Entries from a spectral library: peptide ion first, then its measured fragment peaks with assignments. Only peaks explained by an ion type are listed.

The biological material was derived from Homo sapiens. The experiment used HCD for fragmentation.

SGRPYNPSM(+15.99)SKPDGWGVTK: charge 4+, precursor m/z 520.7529
129.102 73 y1-H2O
130.086 16 y1-NH3
136.075 17 imm(Y)
147.112 24 y1
157.097 9 internal-GV
185.091 10 internal-PS
216.134 18 internal-SK
230.149 10 y2-H2O
235.074 10 internal-SM(+15.99)
248.159 46 y2
301.161 41 b3
329.649 10 b6-NH3++
338.163 13 b6++
375.165 10 internal-PYN
404.249 27 y4
430.218 11 y8++
469.230 12 y13+++
533.281 30 a5
561.276 73 b5
612.274 14 internal-PDGWGV
622.814 14 y12-CH4SO++
647.350 15 y6
654.815 14 y12++
655.314 16 y12++ M+1
658.289 12 b6-NH3
671.342 12 y13-CH4SO++
675.318 100 b6
703.340 14 y13++
859.428 81 y8
ID confidence: very strong